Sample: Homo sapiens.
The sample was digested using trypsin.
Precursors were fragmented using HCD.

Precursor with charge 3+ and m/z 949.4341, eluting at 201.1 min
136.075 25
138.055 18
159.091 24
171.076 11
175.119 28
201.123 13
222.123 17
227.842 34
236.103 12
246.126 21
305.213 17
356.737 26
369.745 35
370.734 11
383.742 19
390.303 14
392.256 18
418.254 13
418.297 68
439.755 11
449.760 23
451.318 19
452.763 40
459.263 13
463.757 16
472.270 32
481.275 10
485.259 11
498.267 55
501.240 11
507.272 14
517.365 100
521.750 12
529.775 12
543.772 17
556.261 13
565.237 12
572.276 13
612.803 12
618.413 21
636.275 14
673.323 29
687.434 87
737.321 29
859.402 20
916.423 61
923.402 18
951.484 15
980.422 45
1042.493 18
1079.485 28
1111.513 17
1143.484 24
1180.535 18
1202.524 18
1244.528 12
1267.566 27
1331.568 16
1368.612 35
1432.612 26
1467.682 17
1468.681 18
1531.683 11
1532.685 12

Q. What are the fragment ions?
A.
* 175.119 = y1 +R
* 565.237 = y4 +NM[Oxidation]E
* 636.275 = y5 +A
* 737.321 = y6 +T
* 923.402 = y7 +W
* 980.422 = y8 +G
* 1143.484 = y9 +Y
* 1244.528 = y10 +T
* 1331.568 = y11 +S
* 1432.612 = y12 +T
* 1531.683 = y13 +V
* 418.297 = b1 +[TMTpro]-L
* 517.365 = b2 +V
* 618.413 = b3 +T
* 1042.493 = b6 +S[Phospho]PC[Carbamidomethyl]
* 1202.524 = b7 +C[Carbamidomethyl]
* 501.240 = y4-CH4SO
* 572.276 = y5-CH4SO
* 673.323 = y6-CH4SO
* 859.402 = y7-CH4SO
* 916.423 = y8-CH4SO
* 1079.485 = y9-CH4SO
* 1180.535 = y10-CH4SO
* 1267.566 = y11-CH4SO
* 1368.612 = y12-CH4SO
* 1467.682 = y13-CH4SO
* 687.434 = b4-H3PO4
* 390.303 = a1
* 201.123 = internal VT
* 136.075 = Y immonium
* 159.091 = W immonium
* 305.213 = intact tag
* 1468.681 = y13-CH4SO isotope
* 1532.685 = y13 isotope

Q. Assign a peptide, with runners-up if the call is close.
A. [TMTpro]-LVTS[Phospho]PC[Carbamidomethyl]C[Carbamidomethyl]IVTSTYGWTANM[Oxidation]ER, probability 0.99

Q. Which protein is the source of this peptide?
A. Heat shock protein HSP 90-alpha (HSP90AA1, P07900), residues 592 to 612.